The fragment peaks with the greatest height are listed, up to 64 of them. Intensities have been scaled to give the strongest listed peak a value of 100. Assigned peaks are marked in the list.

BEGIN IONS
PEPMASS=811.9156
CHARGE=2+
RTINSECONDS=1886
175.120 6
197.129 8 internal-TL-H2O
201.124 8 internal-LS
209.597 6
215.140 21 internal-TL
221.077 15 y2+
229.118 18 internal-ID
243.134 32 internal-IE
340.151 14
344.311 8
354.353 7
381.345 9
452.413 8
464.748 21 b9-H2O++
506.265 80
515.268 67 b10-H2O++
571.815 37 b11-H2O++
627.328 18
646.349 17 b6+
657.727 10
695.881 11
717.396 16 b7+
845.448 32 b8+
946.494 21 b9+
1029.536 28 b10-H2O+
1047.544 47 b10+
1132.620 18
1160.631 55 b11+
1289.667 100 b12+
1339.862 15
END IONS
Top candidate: RTLSSTAQTTIEIDS, confident, 99%
Mods: none
Formula: C66H115N19O28
Precursor error: +0.5 ppm
Order taken from the database: R1-T6, D14-S15

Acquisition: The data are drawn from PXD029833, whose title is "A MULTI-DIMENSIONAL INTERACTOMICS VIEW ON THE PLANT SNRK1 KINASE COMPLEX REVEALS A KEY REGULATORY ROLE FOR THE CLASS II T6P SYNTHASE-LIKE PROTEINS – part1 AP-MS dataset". Sample from Arabidopsis thaliana. Proteins were subjected to digestion with trypsin.